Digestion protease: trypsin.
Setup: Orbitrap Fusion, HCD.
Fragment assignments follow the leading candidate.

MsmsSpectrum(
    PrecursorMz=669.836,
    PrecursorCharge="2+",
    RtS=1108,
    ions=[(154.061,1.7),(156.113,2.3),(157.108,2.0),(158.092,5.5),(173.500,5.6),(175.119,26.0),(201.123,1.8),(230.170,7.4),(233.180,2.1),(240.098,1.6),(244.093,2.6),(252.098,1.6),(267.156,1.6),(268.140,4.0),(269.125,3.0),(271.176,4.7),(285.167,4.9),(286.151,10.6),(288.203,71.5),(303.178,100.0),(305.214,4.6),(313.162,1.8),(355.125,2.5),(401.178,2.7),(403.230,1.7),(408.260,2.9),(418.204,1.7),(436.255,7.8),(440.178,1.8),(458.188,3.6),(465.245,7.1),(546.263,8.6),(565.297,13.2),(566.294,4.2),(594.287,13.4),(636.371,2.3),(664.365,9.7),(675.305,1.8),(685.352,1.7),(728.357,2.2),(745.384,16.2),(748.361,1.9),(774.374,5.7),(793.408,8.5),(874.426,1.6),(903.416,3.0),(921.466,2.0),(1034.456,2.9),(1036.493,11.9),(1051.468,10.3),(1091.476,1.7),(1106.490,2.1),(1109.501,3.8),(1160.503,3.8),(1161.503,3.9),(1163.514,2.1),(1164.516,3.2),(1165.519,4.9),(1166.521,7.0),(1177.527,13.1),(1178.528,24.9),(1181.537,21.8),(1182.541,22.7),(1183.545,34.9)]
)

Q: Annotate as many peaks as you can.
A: y1-H2O (157.108), y1-NH3 (158.092), y1 (175.119), y2-NH3 (271.176), y2 (288.203), cleaved tag (305.214), y3 (403.230), PGSTD internal (458.188), b1 (465.245), a2 (566.294), b2 (594.287), y7-NH3 (728.357), y7 (745.384), b4 (748.361), y8 (874.426), b7 (1051.468)

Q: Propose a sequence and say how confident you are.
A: [TMTpro]-C[Carbamidomethyl]EPGSTDLR
Estimated confidence: 0.99
Next best: n/a

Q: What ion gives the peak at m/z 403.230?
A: The peak at m/z 403.230 belongs to y3, i.e. the last 3 residues (DLR), charge 1+.

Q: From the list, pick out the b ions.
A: b1, b2, b4 and b7.

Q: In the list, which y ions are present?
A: y1, y2, y3, y7 and y8.

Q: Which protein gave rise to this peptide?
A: SH3-containing GRB2-like protein 3-interacting protein 1 (Sgip1, P0DJJ3), residues 695 to 703 (other genes whose proteins hold it: 1).